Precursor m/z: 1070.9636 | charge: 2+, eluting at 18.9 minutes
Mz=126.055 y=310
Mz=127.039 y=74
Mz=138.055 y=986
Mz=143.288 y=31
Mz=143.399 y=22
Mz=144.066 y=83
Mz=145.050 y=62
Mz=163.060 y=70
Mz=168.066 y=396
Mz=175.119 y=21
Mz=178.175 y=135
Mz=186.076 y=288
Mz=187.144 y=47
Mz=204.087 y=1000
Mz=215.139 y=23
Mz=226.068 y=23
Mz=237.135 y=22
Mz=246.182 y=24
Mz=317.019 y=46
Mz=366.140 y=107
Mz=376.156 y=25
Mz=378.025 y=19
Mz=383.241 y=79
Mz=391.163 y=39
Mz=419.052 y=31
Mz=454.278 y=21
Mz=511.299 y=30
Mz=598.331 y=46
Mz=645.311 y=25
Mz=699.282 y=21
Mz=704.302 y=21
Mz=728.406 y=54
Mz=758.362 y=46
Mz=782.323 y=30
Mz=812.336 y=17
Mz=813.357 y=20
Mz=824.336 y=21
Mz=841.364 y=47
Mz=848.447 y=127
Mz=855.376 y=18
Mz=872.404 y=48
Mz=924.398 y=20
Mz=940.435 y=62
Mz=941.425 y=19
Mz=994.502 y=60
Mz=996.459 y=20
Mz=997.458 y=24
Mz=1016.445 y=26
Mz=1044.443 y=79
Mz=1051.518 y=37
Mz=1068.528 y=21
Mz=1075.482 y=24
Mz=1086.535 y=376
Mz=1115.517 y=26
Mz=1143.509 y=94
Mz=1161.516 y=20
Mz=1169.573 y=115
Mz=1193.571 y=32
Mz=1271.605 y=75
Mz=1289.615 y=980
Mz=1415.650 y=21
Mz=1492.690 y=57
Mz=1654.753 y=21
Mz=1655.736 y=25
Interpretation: TLN[+1054.3700]C[+57.0215]SGAHVK
Confidence: 0.90
Formula: C84H141N17O45S
Protein match: Disintegrin and metalloproteinase domain-containing protein 22 (Adam22, Q9R1V6)
Observed mass: 2139.913 Da
Order not fixed by the main ion series: T1-L2
Peak annotations: 204.09 is HexNAc oxonium; 138.06 is HexNAc fragment oxonium; 1289.62 is Y1; 168.07 is HexNAc-2H2O oxonium; 1086.54 is Y0; 186.08 is HexNAc-H2O oxonium; 366.14 is HexHexNAc oxonium; 144.07 is HexNAc fragment oxonium; 383.24 is y3; 940.44 is b9; 1492.69 is Y2; 872.40 is y8; 187.14 is a2; 841.36 is b8; 758.36 is y7; 598.33 is y6; 511.30 is y5; 645.31 is Y1++; 246.18 is y2; 215.14 is b2; 237.14 is int. HV; 454.28 is y4; 824.34 is b8-NH3; 1654.75 is Y3; 704.30 is b7; 855.38 is y8-NH3

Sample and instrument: Recorded for this sample: organism: Mus musculus; material: brain; treatment: untreated; extract: MAX glycopeptide enrichment. Digested with trypsin. Measured on Orbitrap Fusion Lumos (HCD).